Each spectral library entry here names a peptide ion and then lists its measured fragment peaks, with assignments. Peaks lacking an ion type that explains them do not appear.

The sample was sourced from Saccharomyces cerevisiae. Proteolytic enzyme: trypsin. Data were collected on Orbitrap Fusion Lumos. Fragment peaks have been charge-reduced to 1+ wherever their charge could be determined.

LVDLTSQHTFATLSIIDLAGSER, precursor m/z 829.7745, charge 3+
1. 185.1650   35 "a2"
2. 213.1601   14 "b2"
3. 312.1555   11 "internal DLT-H2O"
4. 328.1872   33 "b3"
5. 330.1661   13 "internal DLT"
6. 448.2167   36 "y4"
7. 519.2535   37 "y5"
8. 632.3381   41 "y6"
9. 747.3649   92 "y7"
10. 860.4496   100 "y8"
11. 973.5338   20 "y9"
12. 1060.5635   74 "y10"
13. 1142.5902   12 "b10"
14. 1213.6239   36 "b11"
15. 1296.6610   34 "b12-H2O"
16. 1496.7742   52 "b14-H2O"
Posterior probability: 0.99

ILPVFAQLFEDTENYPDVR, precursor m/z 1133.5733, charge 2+
1. 197.1284   17 "internal PV"
2. 199.1802   9 "a2"
3. 227.1767   9 "b2"
4. 274.1876   35 "y2"
5. 344.1969   11 "internal PVF"
6. 415.2370   11 "internal PVFA"
7. 486.2686   35 "y4"
8. 543.2936   17 "internal PVFAQ"
9. 649.3306   15 "y5"
10. 656.3758   18 "internal PVFAQL"
11. 763.3754   13 "y6"
12. 769.4597   19 "b7"
13. 993.4656   18 "y8"
14. 1020.4844   9 "y17^2+"
15. 1108.4917   20 "y9"
16. 1237.5292   44 "y10"
17. 1384.6031   100 "y11"
18. 1497.6891   51 "y12"
19. 1625.7517   31 "y13"
20. 1696.7841   52 "y14"
21. 1843.8505   17 "y15"
Posterior probability: 0.99